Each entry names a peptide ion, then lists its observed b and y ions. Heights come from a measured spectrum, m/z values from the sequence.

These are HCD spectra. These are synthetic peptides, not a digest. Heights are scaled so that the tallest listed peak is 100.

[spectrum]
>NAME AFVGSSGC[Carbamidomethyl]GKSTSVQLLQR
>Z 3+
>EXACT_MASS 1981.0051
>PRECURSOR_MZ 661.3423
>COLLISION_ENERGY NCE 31
m/z            intensité %    attribution
175.119        20             y1
219.113        100            b2
303.178        14             y2
318.181        24             b3
375.203        4              b4
416.262        17             y3
529.346        18             y4
608.854        4              y11^2
657.404        29             y5
688.869        5              y12^2
717.380        12             y13^2
756.473        6              y6
760.896        15             y14^2
783.883        22             b16^2
804.412        17             y15^2
832.923        85             y16^2
843.505        11             y7
882.457        47             y17^2
944.552        10             y8
1031.584       20             y9
1216.701       6              y11

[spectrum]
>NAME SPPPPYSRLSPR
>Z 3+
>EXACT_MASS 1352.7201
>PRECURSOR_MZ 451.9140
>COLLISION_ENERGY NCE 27
m/z            intensité %    attribution
175.119        1              y1
185.092        9              b2
282.145        1              b3
359.204        1              y3
488.272        7              y8^2
536.799        24             y9^2
585.325        100            y10^2
633.851        1              y11^2
975.537        1              y8

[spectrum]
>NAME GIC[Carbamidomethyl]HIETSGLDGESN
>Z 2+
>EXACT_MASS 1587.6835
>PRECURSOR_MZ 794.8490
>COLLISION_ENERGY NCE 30
m/z            intensité %    attribution
133.061        25             y1
171.113        8              b2
220.093        88             y2
349.135        5              y3
406.157        9              y4
468.202        42             b4
478.219        13             b9^2
521.184        15             y5
534.761        10             b10^2
581.286        85             b5
592.274        28             b11^2
620.785        20             b12^2
634.268        5              y6
685.306        13             b13^2
691.289        5              y7
710.329        100            b6
778.321        8              y8
811.377        53             b7
879.369        6              y9
898.409        39             b8
955.430        75             b9
1068.514       87             b10
1183.541       80             b11
1240.563       44             b12
1369.605       55             b13

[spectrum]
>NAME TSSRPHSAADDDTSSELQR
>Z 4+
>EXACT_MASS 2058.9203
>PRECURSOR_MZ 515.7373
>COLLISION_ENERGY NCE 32
m/z            intensité %    attribution
175.119        16             y1
189.087        12             b2
208.634        3              y3^2
265.140        1              b5^2
303.178        20             y2
316.672        2              y5^2
333.670        6              b6^2
360.188        3              y6^2
375.836        2              b11^3
377.186        8              b7^2
412.704        12             b8^2
416.262        53             y3
432.220        10             b4
447.860        2              b13^3
448.223        15             b9^2
505.736        22             b10^2
529.273        2              b5
545.304        41             y4
563.250        54             b11^2
620.763        100            b12^2
632.336        72             y5
666.332        16             b6
671.287        14             b13^2
714.803        3              b14^2
719.368        41             y6
753.364        6              b7
820.416        4              y7
822.840        1              b16^2
824.401        6              b8
895.438        4              b9
1010.465       2              b10
1125.492       2              b11
1240.519       2              b12

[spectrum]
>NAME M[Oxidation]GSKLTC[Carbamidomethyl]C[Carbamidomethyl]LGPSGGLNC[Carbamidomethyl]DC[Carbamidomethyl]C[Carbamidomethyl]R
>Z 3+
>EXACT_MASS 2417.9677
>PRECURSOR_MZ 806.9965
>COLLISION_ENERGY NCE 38
m/z            intensité %    attribution
175.119        36             y1
205.064        27             b2
292.096        7              b3
335.150        17             y2
397.680        7              b7^2
420.191        6              b4
477.696        6              b8^2
495.180        100            y3
533.275        13             b5
610.207        34             y4
634.323        10             b6
648.250        12             y11^2
770.238        45             y5
794.354        18             b7
884.281        75             y6
954.384        9              b8
997.365        21             y7
1054.386       34             y8
1111.408       58             y9
1124.490       8              b10
1198.440       54             y10
1295.493       50             y11
1352.514       45             y12

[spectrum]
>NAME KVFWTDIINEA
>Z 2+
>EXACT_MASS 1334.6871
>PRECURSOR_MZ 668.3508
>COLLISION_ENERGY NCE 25
m/z            intensité %    attribution
219.098        23             y2
333.140        50             y3
375.239        13             b3
446.225        14             y4
561.318        22             b4
623.827        25             b10^2
777.393        27             b6
890.477        71             b7
1003.561       100            b8
1117.604       51             b9